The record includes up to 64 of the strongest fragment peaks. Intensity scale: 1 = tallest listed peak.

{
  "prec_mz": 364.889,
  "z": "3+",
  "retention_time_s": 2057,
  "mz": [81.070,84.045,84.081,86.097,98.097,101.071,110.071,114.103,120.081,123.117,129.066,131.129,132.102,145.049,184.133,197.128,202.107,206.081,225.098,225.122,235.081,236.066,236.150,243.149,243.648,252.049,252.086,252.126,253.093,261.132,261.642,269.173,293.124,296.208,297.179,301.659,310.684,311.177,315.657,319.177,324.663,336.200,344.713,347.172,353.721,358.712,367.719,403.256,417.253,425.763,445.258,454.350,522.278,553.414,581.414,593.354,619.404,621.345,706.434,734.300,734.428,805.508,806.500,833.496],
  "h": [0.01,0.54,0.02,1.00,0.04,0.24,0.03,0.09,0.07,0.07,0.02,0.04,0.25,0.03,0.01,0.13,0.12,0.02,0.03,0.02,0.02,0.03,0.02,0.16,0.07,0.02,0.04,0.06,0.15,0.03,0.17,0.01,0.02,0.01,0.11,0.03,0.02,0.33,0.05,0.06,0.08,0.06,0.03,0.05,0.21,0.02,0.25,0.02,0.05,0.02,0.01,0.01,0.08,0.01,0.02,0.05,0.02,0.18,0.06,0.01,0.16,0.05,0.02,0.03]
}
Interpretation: DHIRVIVQL (near certain, 99%)
Calculated monoisotopic mass: 1091.6451 Da | Matched intensity: 65% | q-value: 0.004 | From protein: Protein zer-1 homolog (ZER1, Q7Z7L7) | Precursor neutral mass: 1091.645 Da | Order not shown by the fragments: D1-H2, I3-R4
Fragment matches: 86.097: imm L/I, 84.045: imm Q-NH3, 311.177: b_5++, 367.719: b_6++, 132.102: y_1, 101.071: imm Q, 621.345: b_5, 261.642: b_4++, 734.428: b_6, 253.093: b_2, 522.278: b_4, 706.434: a_6, 805.508: a_7, 593.354: a_5, 417.253: b_7++, 833.496: b_7, 225.098: a_2, 110.071: imm H, 358.712: b_6-H2O++, 235.081: b_2-H2O

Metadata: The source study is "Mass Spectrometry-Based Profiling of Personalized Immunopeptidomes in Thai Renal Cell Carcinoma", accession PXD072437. Taxonomy: Homo sapiens. Recorded for this sample: material: kidney tumour tissue; clinical group: renal cell carcinoma; extract: HLA class I immunopeptides (W6/32 immunoprecipitation); fraction: 5. No enzymatic digestion preceded the measurement of these peptides. Spectra from Q Exactive HF.